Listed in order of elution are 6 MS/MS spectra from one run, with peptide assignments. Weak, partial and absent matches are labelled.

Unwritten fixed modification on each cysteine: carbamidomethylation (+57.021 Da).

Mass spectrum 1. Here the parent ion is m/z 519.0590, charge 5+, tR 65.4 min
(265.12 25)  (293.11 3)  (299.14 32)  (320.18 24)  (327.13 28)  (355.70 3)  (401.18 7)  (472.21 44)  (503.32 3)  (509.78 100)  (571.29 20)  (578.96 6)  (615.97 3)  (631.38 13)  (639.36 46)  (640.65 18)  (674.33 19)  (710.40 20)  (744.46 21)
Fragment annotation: nothing assigned
Rank 1: none found
Neutral mass: 2590.259 Da

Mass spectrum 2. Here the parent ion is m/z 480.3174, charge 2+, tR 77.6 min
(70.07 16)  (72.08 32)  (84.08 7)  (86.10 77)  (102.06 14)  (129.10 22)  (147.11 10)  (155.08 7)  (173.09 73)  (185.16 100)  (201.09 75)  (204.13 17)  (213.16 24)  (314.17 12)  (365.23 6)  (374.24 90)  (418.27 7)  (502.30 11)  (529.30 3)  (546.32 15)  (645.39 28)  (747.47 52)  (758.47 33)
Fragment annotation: nothing assigned
Rank 1: unknown
Neutral mass: 958.620 Da
Part of the spectrum fits: AELVQTIGK, charge 2, m/z 479.78; its peaks: 147.11 y1 | 201.09 b2 | 204.13 y2 | 314.17 b3 | 418.27 y4 | 546.32 y5 | 645.39 y6 | 758.47 y7

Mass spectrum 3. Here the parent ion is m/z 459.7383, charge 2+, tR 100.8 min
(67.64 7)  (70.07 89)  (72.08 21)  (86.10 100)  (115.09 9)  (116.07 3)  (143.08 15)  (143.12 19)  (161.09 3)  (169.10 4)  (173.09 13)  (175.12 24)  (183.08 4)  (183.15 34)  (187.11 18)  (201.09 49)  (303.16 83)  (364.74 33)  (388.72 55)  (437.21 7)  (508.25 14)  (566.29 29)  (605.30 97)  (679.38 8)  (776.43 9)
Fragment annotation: 175.12 y1 | 437.21 y3 | 508.25 y4 | 605.30 y5 | 303.16 y5^2 | 201.09 b2 | 183.08 b2-H2O | 173.09 a2 | 169.10 int. PA | 70.07 imm P | 86.10 imm L/I
Rank 1: EALPAFDR (confidence 45%) or EAIPAFDR (confidence 45%)
The sequence fits with Ile and with Leu.
Neutral mass: 917.462 Da

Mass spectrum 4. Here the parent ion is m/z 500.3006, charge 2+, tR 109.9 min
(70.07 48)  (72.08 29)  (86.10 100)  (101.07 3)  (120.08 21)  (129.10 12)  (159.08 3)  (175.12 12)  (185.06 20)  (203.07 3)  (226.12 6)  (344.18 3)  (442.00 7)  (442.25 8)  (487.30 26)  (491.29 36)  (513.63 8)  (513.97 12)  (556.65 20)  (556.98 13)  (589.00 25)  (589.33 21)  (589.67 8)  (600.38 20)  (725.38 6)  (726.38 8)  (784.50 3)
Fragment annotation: 175.12 y1 | 487.30 y4 | 600.38 y5 | 784.50 y7 | 101.07 a1 | 491.29 parent-H2O^2 | 159.08 int. SA | 86.10 imm L/I
Rank 1: QSALLALQR (confidence 65%) or none of these (confidence 35%)
Neutral mass: 998.587 Da

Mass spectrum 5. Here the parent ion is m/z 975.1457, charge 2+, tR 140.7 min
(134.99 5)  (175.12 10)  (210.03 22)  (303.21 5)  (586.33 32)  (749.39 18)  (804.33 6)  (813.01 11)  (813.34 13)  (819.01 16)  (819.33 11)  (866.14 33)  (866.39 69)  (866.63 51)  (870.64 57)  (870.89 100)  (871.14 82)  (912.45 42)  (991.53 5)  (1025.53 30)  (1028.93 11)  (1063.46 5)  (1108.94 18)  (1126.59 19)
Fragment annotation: nothing assigned
Rank 1: no confident match
Neutral mass: 1948.277 Da

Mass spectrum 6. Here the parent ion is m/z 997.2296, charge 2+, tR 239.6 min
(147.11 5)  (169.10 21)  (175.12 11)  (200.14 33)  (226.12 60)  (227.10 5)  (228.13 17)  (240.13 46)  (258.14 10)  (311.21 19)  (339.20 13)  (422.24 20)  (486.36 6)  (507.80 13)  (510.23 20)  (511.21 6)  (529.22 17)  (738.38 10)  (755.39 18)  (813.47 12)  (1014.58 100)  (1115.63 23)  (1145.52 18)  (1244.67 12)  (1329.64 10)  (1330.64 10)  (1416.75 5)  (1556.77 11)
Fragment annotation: nothing assigned
Rank 1: no peptide assigned
Neutral mass: 1992.445 Da

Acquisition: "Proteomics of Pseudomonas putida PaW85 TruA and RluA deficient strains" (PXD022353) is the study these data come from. The sample was prepared from Pseudomonas putida KT2440. Experimental condition: strain: PaW85 (KT2440 isogenic); material: whole cells; genotype: wild type; medium: M9 glucose + casamino acids; time: mid-log phase. Protease for the digest: trypsin. Spectra from LTQ Orbitrap XL.